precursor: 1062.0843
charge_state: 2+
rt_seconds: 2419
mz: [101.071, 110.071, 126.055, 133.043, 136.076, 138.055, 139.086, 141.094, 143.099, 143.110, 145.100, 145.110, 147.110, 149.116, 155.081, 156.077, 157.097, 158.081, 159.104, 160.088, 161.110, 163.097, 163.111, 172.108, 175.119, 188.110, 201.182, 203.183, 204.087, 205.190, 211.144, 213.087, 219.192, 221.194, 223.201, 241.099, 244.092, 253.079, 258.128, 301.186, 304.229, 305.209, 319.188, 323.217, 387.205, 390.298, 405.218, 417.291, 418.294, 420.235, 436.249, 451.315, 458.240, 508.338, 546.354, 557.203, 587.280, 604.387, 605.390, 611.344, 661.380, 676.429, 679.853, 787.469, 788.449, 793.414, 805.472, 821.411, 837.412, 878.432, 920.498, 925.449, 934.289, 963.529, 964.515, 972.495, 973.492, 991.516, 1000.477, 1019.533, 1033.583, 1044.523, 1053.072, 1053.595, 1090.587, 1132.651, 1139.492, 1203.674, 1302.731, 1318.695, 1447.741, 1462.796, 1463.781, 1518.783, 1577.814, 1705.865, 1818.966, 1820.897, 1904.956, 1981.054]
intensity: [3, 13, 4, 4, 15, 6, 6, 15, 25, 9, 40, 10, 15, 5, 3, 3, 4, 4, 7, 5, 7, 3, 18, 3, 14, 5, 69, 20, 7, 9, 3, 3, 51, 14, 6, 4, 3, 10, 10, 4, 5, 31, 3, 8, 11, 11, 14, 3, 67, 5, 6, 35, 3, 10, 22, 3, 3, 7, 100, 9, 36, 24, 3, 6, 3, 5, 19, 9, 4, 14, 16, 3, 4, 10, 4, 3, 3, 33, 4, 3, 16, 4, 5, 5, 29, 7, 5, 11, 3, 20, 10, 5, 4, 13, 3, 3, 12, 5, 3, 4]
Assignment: (+304.21)-IQDC(+57.02)GLVIDEAPGK(+304.21)
Assignment confidence: 99%
Not ruled out: none close
Mods: an iTRAQ 8-plex tag on the N-terminus, carbamidomethylation on C4 and an iTRAQ 8-plex tag on K14 | Chemical formula: C78[13C]14H155N23[15N]2O29S | Calculated monoisotopic mass: 2122.1554 Da | Share of listed intensity explained: 46% | Cleavages seen: 13 of 13 | Source protein: Protein NDRG3 (C7M84_003010, A0A3R7MJE3) | Protein positions: 295-308 | Species: Penaeus vannamei | Stretches of unproven order: none
Fragment ions:
imm(Q): 101.071
imm(C(cam)): 133.043
internal PG: 155.081
internal QD: 244.092
a1: 390.298
b1: 418.294
y1: 451.315
y2: 508.338
b2: 546.354
y3: 605.390
b3: 661.380
y4: 676.429
y5-H2O: 787.469
y5-NH3: 788.449
a4: 793.414
y5: 805.472
b4: 821.411
b5: 878.432
y6: 920.498
b6: 991.516
y7: 1033.583
prec-H2O++: 1053.072
b7: 1090.587
y8: 1132.651
b8: 1203.674
b9: 1318.695
b10: 1447.741
y11: 1462.796
b11: 1518.783
y12: 1577.814
y13: 1705.865

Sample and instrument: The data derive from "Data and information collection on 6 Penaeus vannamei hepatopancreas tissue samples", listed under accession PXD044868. The biological source of the sample is Penaeus vannamei. Sample details: material: hepatopancreas; treatment: white spot syndrome virus infection; time: 12 h post infection. Proteins were cut into peptides with trypsin. The peptides were measured on Q Exactive HF.